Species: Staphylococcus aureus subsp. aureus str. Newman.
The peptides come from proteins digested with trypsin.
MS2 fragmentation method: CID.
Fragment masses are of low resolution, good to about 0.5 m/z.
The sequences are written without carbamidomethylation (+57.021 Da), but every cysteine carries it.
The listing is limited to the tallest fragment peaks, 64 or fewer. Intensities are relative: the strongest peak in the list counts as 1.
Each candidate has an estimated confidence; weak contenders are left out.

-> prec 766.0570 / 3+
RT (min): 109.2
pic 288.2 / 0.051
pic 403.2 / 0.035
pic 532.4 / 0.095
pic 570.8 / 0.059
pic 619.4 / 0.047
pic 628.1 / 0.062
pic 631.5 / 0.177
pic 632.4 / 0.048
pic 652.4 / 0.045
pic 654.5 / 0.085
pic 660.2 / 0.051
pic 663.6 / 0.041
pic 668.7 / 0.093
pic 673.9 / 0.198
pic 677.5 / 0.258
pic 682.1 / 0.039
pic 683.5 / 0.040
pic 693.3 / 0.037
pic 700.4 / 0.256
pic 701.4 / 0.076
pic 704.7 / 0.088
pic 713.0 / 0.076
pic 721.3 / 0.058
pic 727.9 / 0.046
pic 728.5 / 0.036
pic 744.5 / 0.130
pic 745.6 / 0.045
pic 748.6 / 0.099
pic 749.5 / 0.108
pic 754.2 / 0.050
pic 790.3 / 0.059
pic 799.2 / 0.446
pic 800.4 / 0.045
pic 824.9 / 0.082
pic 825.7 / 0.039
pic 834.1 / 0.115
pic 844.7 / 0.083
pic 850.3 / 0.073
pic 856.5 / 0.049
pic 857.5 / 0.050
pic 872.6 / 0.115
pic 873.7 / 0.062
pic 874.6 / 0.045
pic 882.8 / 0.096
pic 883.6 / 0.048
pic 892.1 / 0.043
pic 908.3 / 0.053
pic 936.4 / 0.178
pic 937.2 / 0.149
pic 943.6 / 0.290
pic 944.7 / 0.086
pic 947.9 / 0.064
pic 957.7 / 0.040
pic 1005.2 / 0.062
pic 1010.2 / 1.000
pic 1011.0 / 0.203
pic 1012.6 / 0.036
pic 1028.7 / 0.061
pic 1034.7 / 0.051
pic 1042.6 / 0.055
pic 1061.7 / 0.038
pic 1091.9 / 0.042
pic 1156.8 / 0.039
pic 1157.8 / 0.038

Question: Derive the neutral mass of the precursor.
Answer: 2295.149 Da, calculated as (m/z − 1.00728) × 3.

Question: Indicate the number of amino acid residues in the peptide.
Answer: It has 20 residues.

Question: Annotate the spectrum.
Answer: y2 (288.2) | y3 (403.2) | y4 (532.4) | b11 2+ (628.1) | y5 (631.5) | y5 M+1 (632.4) | b12 2+ (677.5) | b6 (700.4) | b6 M+1 (701.4) | b13 2+ (713.0) | y6 (744.5) | y6 M+1 (745.6) | y14 2+ (799.2) | y7 (872.6) | y7 M+1 (873.7) | y8 (943.6) | y8 M+1 (944.7) | b18 2+ (1005.2) | b9 (1012.6) | y9 (1042.6) | b19 2+ (1061.7) | y19 2+ (1091.9) | y10 (1156.8)

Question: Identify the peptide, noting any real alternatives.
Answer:
1. NDDKNLPTNQNVAQLVEDLR	almost certain, 99%

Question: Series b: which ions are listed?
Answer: b6, b9, b11, b12, b13, b18 and b19.